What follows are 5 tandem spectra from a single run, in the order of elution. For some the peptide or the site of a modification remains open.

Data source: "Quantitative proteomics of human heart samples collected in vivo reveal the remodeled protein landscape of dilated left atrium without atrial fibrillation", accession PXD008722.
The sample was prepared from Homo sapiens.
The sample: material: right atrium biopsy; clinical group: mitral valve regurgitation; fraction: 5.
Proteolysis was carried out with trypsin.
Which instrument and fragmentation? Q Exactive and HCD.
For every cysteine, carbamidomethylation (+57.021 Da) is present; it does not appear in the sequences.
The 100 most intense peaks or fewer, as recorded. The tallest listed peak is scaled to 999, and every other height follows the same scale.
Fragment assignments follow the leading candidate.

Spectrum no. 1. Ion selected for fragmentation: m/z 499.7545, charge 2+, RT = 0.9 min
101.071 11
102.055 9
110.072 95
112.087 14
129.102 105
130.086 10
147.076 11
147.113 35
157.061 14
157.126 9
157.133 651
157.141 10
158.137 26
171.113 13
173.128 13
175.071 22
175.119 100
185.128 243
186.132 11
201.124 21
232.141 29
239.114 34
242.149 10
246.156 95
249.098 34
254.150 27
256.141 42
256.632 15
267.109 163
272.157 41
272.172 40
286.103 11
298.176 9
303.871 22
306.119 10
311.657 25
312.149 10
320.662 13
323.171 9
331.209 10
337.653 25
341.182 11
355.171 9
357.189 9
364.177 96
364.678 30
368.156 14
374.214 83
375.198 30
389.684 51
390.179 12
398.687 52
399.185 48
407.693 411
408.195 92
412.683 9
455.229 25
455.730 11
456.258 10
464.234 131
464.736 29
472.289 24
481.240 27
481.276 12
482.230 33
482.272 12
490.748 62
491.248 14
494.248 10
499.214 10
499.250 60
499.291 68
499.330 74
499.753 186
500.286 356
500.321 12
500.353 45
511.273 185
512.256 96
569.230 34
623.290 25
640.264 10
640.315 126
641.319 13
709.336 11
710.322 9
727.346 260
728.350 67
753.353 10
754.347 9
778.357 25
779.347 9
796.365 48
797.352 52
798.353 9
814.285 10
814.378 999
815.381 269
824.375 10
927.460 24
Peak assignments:
101.071,immonium Q
110.072,immonium H
112.087,immonium R-NH3
147.076,int SS-CO
157.061,int SS-H2O
157.133,a2
158.137,a2 isotope
173.128,int LS-CO
175.071,int SS
175.119,y1
185.128,b2
186.132,b2 isotope
201.124,int LS
239.114,int Q[Deamidated]H-CO
246.156,y2
254.150,b3-H2O
256.141,y4++
267.109,int Q[Deamidated]H
272.157,b3
312.149,y5-NH3++
320.662,y5++
341.182,b4-H2O
355.171,y6-H2O++
357.189,y3-NH3
364.177,y6++
364.678,y6++ isotope
374.214,y3
398.687,y7-H2O++
399.185,y7-H2O++ isotope
407.693,y7++
408.195,y7++ isotope
455.229,y8-H2O++
455.730,y8-H2O++ isotope
464.234,y8++
464.736,y8++ isotope
490.748,precursor-H2O++
491.248,precursor-H2O++ isotope
494.248,y4-NH3
499.753,precursor++
511.273,y4
623.290,y5-NH3
640.315,y5
641.319,y5 isotope
709.336,y6-H2O
710.322,y6-NH3
727.346,y6
728.350,y6 isotope
753.353,b7
796.365,y7-H2O
797.352,y7-NH3
798.353,y7-NH3 isotope
814.378,y7
815.381,y7 isotope
927.460,y8
Likeliest peptide: ALSSQ[Deamidated]HQAR (confidence 80%) or ALSSQHQ[Deamidated]AR (confidence 20%)
Source protein: Endoplasmic reticulum chaperone BiP (HSPA5, P11021)

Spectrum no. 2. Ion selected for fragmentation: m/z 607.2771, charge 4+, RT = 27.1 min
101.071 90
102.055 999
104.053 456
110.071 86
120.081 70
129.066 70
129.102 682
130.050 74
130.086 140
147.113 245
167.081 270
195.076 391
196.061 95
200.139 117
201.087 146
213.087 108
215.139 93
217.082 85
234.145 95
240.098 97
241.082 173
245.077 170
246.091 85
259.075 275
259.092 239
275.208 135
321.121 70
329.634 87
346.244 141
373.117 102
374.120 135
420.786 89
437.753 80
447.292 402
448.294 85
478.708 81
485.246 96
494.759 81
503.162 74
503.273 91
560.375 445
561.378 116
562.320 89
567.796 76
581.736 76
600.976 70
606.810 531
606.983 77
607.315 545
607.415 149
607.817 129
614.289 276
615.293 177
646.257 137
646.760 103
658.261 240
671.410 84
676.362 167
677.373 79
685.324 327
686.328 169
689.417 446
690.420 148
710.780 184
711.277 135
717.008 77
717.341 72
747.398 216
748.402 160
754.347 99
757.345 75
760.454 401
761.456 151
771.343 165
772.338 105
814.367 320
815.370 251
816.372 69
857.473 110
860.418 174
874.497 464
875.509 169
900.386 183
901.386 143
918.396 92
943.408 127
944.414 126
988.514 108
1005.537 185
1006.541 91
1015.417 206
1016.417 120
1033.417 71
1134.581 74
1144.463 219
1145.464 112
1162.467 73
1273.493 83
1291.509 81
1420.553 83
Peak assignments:
102.055,a1
104.053,immonium M
129.102,y1-H2O
130.086,y1-NH3
147.113,y1
200.139,int AK
201.087,int AE
213.087,b2-CH4SO
215.139,int LT
217.082,int ED-CO
241.082,int EE-H2O
245.077,int ED
246.091,int MN
259.075,b2-H2O
259.092,int EE
275.208,y2
329.634,b5-H2O++
346.244,y3
373.117,b3-H2O
374.120,int EDE
437.753,y8++
447.292,y4
448.294,y4 isotope
494.759,y9-NH3++
503.162,int EDEE
503.273,y9++
560.375,y5
561.378,y5 isotope
567.796,y10++
581.736,b9++
646.257,b10++
646.760,b10++ isotope
658.261,b5-H2O
671.410,y6-H2O
689.417,y6
690.420,y6 isotope
710.780,b11++
711.277,b11++ isotope
717.008,y18+++
717.341,y18+++ isotope
754.347,y13++
760.454,y7
761.456,y7 isotope
771.343,b6-H2O
857.473,y8-NH3
874.497,y8
900.386,b7-H2O
901.386,b7-H2O isotope
918.396,b7
988.514,y9-NH3
1005.537,y9
1006.541,y9 isotope
1015.417,b8-H2O
1016.417,b8-H2O isotope
1033.417,b8
1134.581,y10
1144.463,b9-H2O
1145.464,b9-H2O isotope
1162.467,b9
1273.493,b10-H2O
1291.509,b10
1420.553,b11
Likeliest peptide: EM[Oxidation]NERLEDEEEMNAELTAKK selected as M+1 (confidence 99%)
Intensity explained: 64% | Residues the ladder does not order: E1-M2, N3-E7

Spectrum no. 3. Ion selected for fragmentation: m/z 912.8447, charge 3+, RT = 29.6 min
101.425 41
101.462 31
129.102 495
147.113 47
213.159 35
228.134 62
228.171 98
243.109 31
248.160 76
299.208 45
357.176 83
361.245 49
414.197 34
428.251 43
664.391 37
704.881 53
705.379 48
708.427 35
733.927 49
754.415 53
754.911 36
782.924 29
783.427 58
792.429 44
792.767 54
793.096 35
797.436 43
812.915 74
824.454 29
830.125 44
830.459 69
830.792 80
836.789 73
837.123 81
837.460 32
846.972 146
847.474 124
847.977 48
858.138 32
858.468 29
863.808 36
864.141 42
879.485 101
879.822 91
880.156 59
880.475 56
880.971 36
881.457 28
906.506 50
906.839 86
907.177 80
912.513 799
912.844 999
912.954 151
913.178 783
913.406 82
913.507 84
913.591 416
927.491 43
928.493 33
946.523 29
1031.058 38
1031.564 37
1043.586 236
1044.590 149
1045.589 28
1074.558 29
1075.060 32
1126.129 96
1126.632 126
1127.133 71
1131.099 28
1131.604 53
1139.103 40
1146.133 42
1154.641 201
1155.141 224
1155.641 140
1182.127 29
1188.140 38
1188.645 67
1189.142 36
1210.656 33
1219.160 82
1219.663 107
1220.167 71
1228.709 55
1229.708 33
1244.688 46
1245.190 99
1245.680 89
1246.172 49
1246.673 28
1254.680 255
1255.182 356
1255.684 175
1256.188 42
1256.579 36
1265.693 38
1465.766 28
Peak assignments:
129.102,y1-H2O
147.113,y1
213.159,int VL
228.134,int LN
228.171,b2
248.160,y2
299.208,b3
361.245,y3
428.251,b4
664.391,y12++
704.881,b14++
705.379,b14++ isotope
708.427,y6
754.415,b15++
754.911,b15++ isotope
782.924,b16++
783.427,b16++ isotope
836.789,y24+++
837.123,y24+++ isotope
837.460,y24+++ 2nd isotope
846.972,b17++
847.474,b17++ isotope
847.977,b17++ 2nd isotope
879.485,y25+++
879.822,y25+++ isotope
880.156,y25+++ 2nd isotope
906.506,precursor-H2O+++
906.839,precursor-H2O+++ isotope
907.177,precursor-H2O+++ 2nd isotope
912.513,precursor+++
912.844,precursor+++ isotope
913.178,precursor+++ 2nd isotope
913.507,precursor+++ 3rd isotope
946.523,y8
1043.586,y9
1044.590,y9 isotope
1045.589,y9 2nd isotope
1126.129,y21++
1126.632,y21++ isotope
1127.133,y21++ 2nd isotope
1146.133,y22-NH3++
1154.641,y22++
1155.141,y22++ isotope
1155.641,y22++ 2nd isotope
1188.140,b23++
1188.645,b23++ isotope
1189.142,b23++ 2nd isotope
1210.656,y23-NH3++
1219.160,y23++
1219.663,y23++ isotope
1220.167,y23++ 2nd isotope
1228.709,y11
1229.708,y11 isotope
1244.688,b24++
1245.190,b24++ isotope
1254.680,y24++
1255.182,y24++ isotope
1255.684,y24++ 2nd isotope
1256.188,y24++ 3rd isotope
Likeliest peptide: VKAEGPGLNRTGVEVGKPTHFTVLTK selected as M+1 (confidence 99%)
Intensity explained: 77% | Source protein: Filamin-C (FLNC, Q14315) | Residues the ladder does not order: P6-E14, T19-H20, F21-V23

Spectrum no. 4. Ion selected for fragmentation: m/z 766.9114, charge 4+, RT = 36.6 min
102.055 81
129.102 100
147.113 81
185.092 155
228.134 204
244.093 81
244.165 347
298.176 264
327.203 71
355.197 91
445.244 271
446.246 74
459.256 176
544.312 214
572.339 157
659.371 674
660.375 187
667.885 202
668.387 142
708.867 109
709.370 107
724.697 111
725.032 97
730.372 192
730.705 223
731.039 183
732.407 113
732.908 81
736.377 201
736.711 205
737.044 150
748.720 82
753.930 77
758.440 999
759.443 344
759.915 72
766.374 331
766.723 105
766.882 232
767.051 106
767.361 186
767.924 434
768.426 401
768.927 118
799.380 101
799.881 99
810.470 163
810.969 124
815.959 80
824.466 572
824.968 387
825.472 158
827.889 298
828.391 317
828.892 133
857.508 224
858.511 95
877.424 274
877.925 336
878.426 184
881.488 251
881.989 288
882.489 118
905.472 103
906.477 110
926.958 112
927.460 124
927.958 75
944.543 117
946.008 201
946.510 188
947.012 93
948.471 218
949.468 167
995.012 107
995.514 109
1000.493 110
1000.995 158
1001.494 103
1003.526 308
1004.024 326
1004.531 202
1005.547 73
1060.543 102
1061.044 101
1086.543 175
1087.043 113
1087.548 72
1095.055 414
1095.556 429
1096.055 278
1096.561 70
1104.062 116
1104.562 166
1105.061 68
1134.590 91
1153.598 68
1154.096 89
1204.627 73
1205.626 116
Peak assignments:
102.055,immonium E
129.102,y1-H2O
147.113,y1
228.134,int IN
244.093,int NE
244.165,y2
355.197,y3-NH3
459.256,y4
572.339,y5
659.371,y6
660.375,y6 isotope
667.885,b11++
668.387,b11++ isotope
732.407,b12++
732.908,b12++ isotope
736.377,b19+++
736.711,b19+++ isotope
737.044,b19+++ 2nd isotope
758.440,y7
759.443,y7 isotope
815.959,b14-NH3++
824.466,b14++
824.968,b14++ isotope
825.472,b14++ 2nd isotope
857.508,y8
858.511,y8 isotope
881.488,b15++
881.989,b15++ isotope
882.489,b15++ 2nd isotope
944.543,y9
946.008,b16++
946.510,b16++ isotope
947.012,b16++ 2nd isotope
995.012,b17-NH3++
995.514,b17-NH3++ isotope
1003.526,b17++
1004.024,b17++ isotope
1004.531,b17++ 2nd isotope
1060.543,b18++
1061.044,b18++ isotope
1095.055,b19-H2O++
1095.556,b19-H2O++ isotope
1096.055,b19-H2O++ 2nd isotope
1096.561,b19-H2O++ 3rd isotope
1104.062,b19++
1104.562,b19++ isotope
1105.061,b19++ 2nd isotope
1153.598,b20++
1154.096,b20++ isotope
Likeliest peptide: QKNRPNRLIVDEAINEDNSVVSLSQPK selected as M+1 (confidence 99%)
Intensity explained: 56% | Source protein: Transitional endoplasmic reticulum ATPase (VCP, P55072) | Residues the ladder does not order: Q1-D11, A13-I14, S24-Q25

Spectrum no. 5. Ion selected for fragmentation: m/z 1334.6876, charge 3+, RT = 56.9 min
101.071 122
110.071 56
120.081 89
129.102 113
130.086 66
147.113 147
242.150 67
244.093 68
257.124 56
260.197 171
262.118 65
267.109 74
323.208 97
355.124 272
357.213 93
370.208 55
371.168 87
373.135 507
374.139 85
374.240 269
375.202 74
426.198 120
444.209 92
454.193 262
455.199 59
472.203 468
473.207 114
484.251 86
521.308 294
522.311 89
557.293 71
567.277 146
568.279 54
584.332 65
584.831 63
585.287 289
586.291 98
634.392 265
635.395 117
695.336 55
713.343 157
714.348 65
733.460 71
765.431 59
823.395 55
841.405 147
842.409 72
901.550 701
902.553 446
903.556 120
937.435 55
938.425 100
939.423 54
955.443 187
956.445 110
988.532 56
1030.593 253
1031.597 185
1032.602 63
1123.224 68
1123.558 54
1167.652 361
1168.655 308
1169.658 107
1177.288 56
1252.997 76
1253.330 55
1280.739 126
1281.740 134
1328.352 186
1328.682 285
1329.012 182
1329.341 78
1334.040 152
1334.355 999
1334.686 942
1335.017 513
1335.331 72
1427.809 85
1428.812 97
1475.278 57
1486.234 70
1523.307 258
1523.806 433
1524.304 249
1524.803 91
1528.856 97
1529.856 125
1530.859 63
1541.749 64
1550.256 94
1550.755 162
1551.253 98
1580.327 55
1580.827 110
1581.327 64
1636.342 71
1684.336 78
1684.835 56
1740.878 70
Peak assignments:
101.071,immonium Q
110.071,immonium H
120.081,immonium F
129.102,y1-H2O
130.086,y1-NH3
147.113,y1
242.150,int LQ
244.093,int DQ
257.124,int QQ
260.197,y2
262.118,int FN
267.109,int HE
323.208,int PPK
355.124,b3-H2O
357.213,y3-NH3
370.208,int LQQ
371.168,int QQN
373.135,b3
374.139,b3 isotope
374.240,y3
375.202,int LFN
444.209,a4
454.193,b4-H2O
455.199,b4-H2O isotope
472.203,b4
473.207,b4 isotope
484.251,int LQQN
521.308,y4
522.311,y4 isotope
557.293,a5
567.277,b5-H2O
568.279,b5-H2O isotope
584.332,y10++
584.831,y10++ isotope
585.287,b5
586.291,b5 isotope
634.392,y5
635.395,y5 isotope
695.336,b6-H2O
713.343,b6
714.348,b6 isotope
733.460,y6
823.395,b7-H2O
841.405,b7
842.409,b7 isotope
901.550,y8
902.553,y8 isotope
903.556,y8 2nd isotope
937.435,b8-H2O
938.425,b8-NH3
939.423,b8-NH3 isotope
955.443,b8
956.445,b8 isotope
1030.593,y9
1031.597,y9 isotope
1032.602,y9 2nd isotope
1167.652,y10
1168.655,y10 isotope
1169.658,y10 2nd isotope
1280.739,y11
1281.740,y11 isotope
1427.809,y12
1428.812,y12 isotope
1528.856,y13
1529.856,y13 isotope
1530.859,y13 2nd isotope
Likeliest peptide: EDQVLQQNPPKFDKIEDMAMLTFLHEPAVLFNLK selected as M+3 (confidence 99%)
Intensity explained: 62% | Source protein: Myosin-6 (MYH6, P13533) | Residues the ladder does not order: E1-Q3, P9-L21, P27-A28